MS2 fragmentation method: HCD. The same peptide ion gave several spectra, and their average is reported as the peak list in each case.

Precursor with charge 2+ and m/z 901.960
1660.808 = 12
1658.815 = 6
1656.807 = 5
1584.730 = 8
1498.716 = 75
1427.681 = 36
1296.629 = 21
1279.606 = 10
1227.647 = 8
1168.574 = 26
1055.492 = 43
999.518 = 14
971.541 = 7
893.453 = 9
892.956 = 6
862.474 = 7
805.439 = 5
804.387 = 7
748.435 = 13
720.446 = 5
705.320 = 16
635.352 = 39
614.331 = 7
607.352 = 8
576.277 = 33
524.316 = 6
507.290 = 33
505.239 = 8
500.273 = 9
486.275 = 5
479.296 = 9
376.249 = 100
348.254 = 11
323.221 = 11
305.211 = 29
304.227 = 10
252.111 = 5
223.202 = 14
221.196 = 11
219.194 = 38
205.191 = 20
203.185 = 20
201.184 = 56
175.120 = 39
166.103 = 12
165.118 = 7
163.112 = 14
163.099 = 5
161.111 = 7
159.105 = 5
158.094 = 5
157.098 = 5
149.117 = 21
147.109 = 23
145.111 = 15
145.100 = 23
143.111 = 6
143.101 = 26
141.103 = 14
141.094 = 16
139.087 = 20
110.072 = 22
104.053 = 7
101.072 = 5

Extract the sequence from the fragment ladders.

The precursor sits at m/z 901.960 with charge 2+, so the neutral mass is 1801.905 Da.

Beginning at water plus a proton (19.018), read the y ions from the C-terminus:
y1 175.120: +156.102 = R
y ion 505.239: +330.119 = a gap (residues unknown)
y ion 576.277: +71.038 = A
y ion 705.320: +129.043 = E
y ion 804.387: +99.067 = V
y ion 1055.492: +251.105 = a mass that would fit H + N
y ion 1168.574: +113.082 = L/I
y ion 1296.629: +128.055 = Q
y ion 1427.681: +131.052 = M
MH+ - last y ion: 375.23 = A with the terminal +304.21

b series, read from the N-terminus, starting from a proton (1.007):
b1 376.249: +375.242 = A with the terminal +304.21
b2 507.290: +131.041 = M
b3 635.352: +128.062 = Q
b4 748.435: +113.083 = L/I
b ion 862.474: +114.039 = a gap consistent with N, or G + G
b ion 1227.647: +365.173 = a gap (residues unknown)

Across the two ladders, b 862.474 to the complement of y 804.387: 137.06 = H

Reading, N- to C-terminus: (itraq8)-AMQL<114.039>HVEA<330.119>R (unresolved stretches are given as masses). Mass does not tell L from I, so L stands for either.

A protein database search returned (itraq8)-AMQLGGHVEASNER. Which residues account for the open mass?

114.039 = GG (calculated 114.043)
330.119 = SNE (calculated 330.118)
Total: 1801.905 Da calculated, 1801.905 Da from the precursor.

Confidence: firm
Peak annotations: 376.249 = b1, 1055.492 = y10, 175.120 = y1, 635.352 = b3, 1427.681 = y13, 507.290 = b2, 576.277 = y5, 305.211 = cleaved tag, 1168.574 = y11, 110.072 = Imm-H, 1296.629 = y12, 705.320 = y6, 748.435 = b4, 348.254 = a1, 1279.606 = y12-NH3, 893.453 = precursor-NH3^2, 479.296 = a2, 500.273 = b7^2, 607.352 = a3, 505.239 = y4, 1227.647 = b9, 804.387 = y7, 614.331 = b9^2, 104.053 = Imm-M, 862.474 = b6, 892.956 = precursor-H2O^2, 252.111 = int(GGH), 101.072 = Imm-Q, 158.094 = y1-NH3, 720.446 = a4